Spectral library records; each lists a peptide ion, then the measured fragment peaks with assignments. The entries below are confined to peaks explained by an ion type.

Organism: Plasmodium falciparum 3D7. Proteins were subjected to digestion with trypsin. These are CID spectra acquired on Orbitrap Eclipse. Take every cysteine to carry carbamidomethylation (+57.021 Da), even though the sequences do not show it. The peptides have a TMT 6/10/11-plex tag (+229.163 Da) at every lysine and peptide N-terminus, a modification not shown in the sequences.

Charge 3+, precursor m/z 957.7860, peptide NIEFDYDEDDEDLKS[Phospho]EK
344.213	12	b(1)
376.276	19	y(1)
457.297	11	b(2)
466.303	9	y(4)-H3PO4++
505.319	14	y(2)
522.845	100	y(5)-H3PO4++
571.836	10	y(5)++
574.340	18	y(3)-H3PO4
580.358	16	y(6)-H3PO4++
586.340	26	b(3)
644.880	50	y(7)-H3PO4++
702.393	52	y(8)-H3PO4++
733.410	9	b(4)
759.906	12	y(9)-H3PO4++
760.408	14	y(9)-H3PO4++ M+1
824.427	36	y(10)-H3PO4++
848.436	73	b(5)
873.421	10	y(10)++
963.474	43	y(12)-H3PO4++
963.975	62	y(12)-H3PO4++ M+1
1044.682	9	y(5)-H3PO4
1094.520	12	y(14)-H3PO4++
1095.023	31	y(14)-H3PO4++ M+1
1100.519	12	b(14)++
1101.024	25	b(14)++ M+1
1126.526	50	b(7)
1135.030	13	b(15)-H3PO4++
1135.532	30	b(15)-H3PO4++ M+1
1159.043	9	y(15)-H3PO4++
1159.545	20	y(15)-H3PO4++ M+1
1199.550	16	b(16)-H3PO4++
1200.057	36	b(16)-H3PO4++ M+1
1215.586	9	y(16)-H3PO4++
1216.087	16	y(16)-H3PO4++ M+1
1255.573	10	b(8)
1370.597	39	b(9)
1485.623	39	b(10)
1614.666	10	b(11)
1729.692	32	b(12)
1730.696	46	b(12) M+1
Est. probability: 99%

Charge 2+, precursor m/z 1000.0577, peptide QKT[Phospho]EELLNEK
376.276	54	y(1)
487.308	22	y(2)-H2O
505.319	23	y(2)
619.362	41	y(3)
715.487	44	b(2)
732.445	31	y(4)
772.454	44	y(9)-H3PO4++
798.524	100	b(3)-H3PO4
845.530	44	y(5)
927.566	31	b(4)-H3PO4
974.573	32	y(6)
1056.611	33	b(5)-H3PO4
1085.604	23	y(7)-H2O
1103.615	76	y(7)
1169.694	27	b(6)-H3PO4
1186.648	47	y(8)-H3PO4
1282.781	31	b(7)-H3PO4
1380.754	26	b(7)
1396.820	26	b(8)-H3PO4
1525.863	60	b(9)-H3PO4
Est. probability: 99%

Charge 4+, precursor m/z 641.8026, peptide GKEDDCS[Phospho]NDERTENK
230.170	2	tag ion
376.276	2	y(1)
387.250	2	b(3)++
438.759	6	y(5)++
444.764	17	b(4)++
490.319	5	y(2)
494.275	10	y(6)-H2O++
502.277	21	b(5)++
503.280	100	y(6)++
582.294	1	b(6)++
609.301	3	y(8)-NH3++
673.826	1	b(8)-H3PO4++
720.409	4	y(4)
731.338	55	b(9)-H3PO4++
771.818	2	b(9)-NH3++
780.327	18	b(9)++
789.855	5	y(11)-H3PO4++
795.860	2	b(10)-H3PO4++
838.846	3	y(11)++
844.849	1	b(10)++
Est. probability: 99%